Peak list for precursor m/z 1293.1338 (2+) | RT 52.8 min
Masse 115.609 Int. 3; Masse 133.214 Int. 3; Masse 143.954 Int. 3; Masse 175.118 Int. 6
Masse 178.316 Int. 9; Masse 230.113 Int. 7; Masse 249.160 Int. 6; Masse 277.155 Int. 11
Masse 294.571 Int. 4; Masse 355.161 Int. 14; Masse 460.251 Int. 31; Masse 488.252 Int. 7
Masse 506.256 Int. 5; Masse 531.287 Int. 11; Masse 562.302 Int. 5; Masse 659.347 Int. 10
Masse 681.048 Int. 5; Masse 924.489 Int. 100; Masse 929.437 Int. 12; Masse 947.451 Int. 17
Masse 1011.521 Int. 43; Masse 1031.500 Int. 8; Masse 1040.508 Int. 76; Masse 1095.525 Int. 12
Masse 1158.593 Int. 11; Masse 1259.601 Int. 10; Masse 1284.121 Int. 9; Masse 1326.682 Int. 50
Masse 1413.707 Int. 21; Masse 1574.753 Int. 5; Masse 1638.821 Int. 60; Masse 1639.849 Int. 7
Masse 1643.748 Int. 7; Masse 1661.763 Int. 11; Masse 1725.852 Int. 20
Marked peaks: 175.118: y1, 460.251: y4, 531.287: y5, 659.347: y7, 924.489: y10, 1011.521: y11, 1158.593: y12, 1326.682: y14, 1413.707: y15, 1638.821: y17, 1725.852: y18, 1040.508: y21^2, 277.155: b2, 506.256: b4, 947.451: b8, 1259.601: b11, 1574.753: b14, 1661.763: b15, 1031.500: y21-H2O^2, 1095.525: y22-H2O^2, 488.252: b4-H2O, 929.437: b8-H2O, 1643.748: b15-H2O, 249.160: a2, 1284.121: p-H2O^2, 230.113: internal TQ, 355.161: internal QPE
Putative IDs:
  LYTQPEQSPQSPAFSPPAGAAPTSR, very strong
Chemical formula: C114H173N31O38
Monoisotopic mass: 2584.2558 Da
Precursor mass error: -1.1 ppm
Share of listed intensity explained: 94%
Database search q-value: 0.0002
From protein: Proteophosphoglycan ppg4 (FGENESH: predicted gene_9.487, A0A0K3CLH3)
Species: Rhodotorula toruloides
Residues the ladder does not order: L1-Y2, T3-Q4, P5-Q7, P9-Q10, P12-A13, P16-A18, G19-A20, P22-S24

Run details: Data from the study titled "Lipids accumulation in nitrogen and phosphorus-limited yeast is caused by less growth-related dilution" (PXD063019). Species listed for the study: Yarrowia lipolytica and Rhodotorula toruloides. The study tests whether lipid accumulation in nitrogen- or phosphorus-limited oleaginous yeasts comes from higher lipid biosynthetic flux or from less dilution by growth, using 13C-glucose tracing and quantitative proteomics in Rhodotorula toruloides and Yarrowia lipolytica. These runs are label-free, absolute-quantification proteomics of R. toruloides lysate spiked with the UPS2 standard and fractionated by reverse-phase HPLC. Recorded for this sample: strain: IFO0880; material: cells; method: label-free data-dependent acquisition, Orbitrap Fusion Lumos. Digestion of the proteins employed trypsin. Fragmentation mode: HCD.